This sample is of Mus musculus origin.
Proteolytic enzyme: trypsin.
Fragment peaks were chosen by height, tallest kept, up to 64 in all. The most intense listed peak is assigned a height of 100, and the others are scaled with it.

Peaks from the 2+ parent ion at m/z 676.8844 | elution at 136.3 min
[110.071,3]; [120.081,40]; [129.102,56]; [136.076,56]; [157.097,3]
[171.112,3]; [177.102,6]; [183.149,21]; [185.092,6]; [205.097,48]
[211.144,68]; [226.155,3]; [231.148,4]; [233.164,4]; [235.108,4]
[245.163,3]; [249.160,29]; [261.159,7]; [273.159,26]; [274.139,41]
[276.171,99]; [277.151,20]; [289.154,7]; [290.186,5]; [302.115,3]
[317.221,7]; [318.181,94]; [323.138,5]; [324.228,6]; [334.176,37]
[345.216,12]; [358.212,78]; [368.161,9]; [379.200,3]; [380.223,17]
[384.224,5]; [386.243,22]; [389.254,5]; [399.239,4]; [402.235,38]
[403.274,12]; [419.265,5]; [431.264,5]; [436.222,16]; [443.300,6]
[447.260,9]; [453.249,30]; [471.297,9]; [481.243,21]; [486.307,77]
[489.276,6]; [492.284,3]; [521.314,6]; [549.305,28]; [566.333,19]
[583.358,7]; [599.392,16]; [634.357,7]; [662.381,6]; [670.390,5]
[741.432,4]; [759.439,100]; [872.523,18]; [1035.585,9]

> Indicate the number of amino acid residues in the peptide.
Number of residues: 12.

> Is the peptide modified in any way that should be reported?
Negative.

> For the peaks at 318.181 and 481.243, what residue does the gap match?
A residue mass of 163.063, that of tyrosine (Y), matches the observed gap of 163.062.

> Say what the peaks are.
[(274.14, "y(3)"), (402.24, "y(4)"), (549.31, "y(5)"), (662.38, "y(6)"), (759.44, "y(7)"), (380.22, "y(7)^2"), (872.52, "y(8)"), (1035.59, "y(9)"), (205.10, "b(2)"), (318.18, "b(3)"), (481.24, "b(4)"), (384.22, "y(4)-H2O"), (741.43, "y(7)-H2O"), (177.10, "a(2)"), (290.19, "a(3)"), (453.25, "a(4)"), (157.10, "PS-CO internal"), (171.11, "GL internal"), (183.15, "LP-CO internal"), (185.09, "PS internal"), (211.14, "LP internal"), (226.16, "KP internal"), (233.16, "LF-CO internal"), (261.16, "LF internal"), (276.17, "FK internal"), (324.23, "LPL internal"), (334.18, "GLY internal"), (358.21, "PLF internal"), (389.25, "LFK internal"), (447.26, "GLYL internal"), (471.30, "LPLF internal"), (486.31, "PLFK internal"), (583.36, "PLFKP internal"), (670.39, "PLFKPS internal"), (120.08, "F immonium"), (136.08, "Y immonium")]

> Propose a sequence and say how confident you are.
#1 FGLYLPLFKPSA: high

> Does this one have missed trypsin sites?
Missed sites: 0.

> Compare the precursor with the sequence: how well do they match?
Error in ppm: +0.2 (calculated m/z 676.8843).

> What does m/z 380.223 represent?
The annotation at m/z 380.223 is y(7)^2, which stands for the last 7 residues (PLFKPSA), charge 2+.